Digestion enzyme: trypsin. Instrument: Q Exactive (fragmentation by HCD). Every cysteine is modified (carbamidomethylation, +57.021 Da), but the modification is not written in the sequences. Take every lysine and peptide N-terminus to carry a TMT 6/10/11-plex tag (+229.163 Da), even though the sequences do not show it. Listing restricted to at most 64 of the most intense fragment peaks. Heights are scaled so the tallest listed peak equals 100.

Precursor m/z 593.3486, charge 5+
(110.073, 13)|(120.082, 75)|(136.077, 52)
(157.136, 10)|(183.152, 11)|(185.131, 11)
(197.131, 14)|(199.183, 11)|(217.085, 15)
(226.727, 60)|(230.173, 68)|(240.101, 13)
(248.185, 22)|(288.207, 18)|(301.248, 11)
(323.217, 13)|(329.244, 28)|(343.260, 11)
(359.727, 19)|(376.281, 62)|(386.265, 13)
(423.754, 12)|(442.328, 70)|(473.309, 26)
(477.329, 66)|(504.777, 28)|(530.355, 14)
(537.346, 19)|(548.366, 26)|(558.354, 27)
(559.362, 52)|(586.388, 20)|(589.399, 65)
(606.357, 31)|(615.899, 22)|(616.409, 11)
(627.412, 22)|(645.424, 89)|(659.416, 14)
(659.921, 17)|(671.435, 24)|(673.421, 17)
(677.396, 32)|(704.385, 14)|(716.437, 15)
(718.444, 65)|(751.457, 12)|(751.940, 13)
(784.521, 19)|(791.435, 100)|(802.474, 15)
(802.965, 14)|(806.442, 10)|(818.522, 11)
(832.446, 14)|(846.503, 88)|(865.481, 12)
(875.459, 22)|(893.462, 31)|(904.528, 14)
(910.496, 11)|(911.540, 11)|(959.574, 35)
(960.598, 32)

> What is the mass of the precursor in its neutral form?
M = (m/z − 1.00728) × 5 = 2961.707 Da.

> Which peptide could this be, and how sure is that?
VLFEQIIASEGDNSLKDPATK
P(correct): 0.99

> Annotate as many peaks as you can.
y4 (645.424), b5 (846.503), immonium F (120.082), b2 (442.328), intact tag (230.173), y2 (477.329), b4 (718.444), b3 (589.399), y1 (376.281), y6^2 (559.362), b6 (959.574), b1 (329.244), y3 (548.366), y7^2 (615.899), y4-H2O (627.412), internal LKD (586.388), y8^2 iso1 (659.921), internal SLKD (673.421), y9^2 (716.437), internal SE (217.085), y11^2 (802.474), y3-H2O (530.355), y8^2 (659.416), y11^2 iso1 (802.965), y4^2 (323.217), a1 (301.248), y7^2 iso1 (616.409), y13^2 (910.496), internal IA (185.131), internal IA-CO (157.136)

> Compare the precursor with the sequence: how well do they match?
The mass error is +14.7 ppm, as the calculated m/z is 593.3399.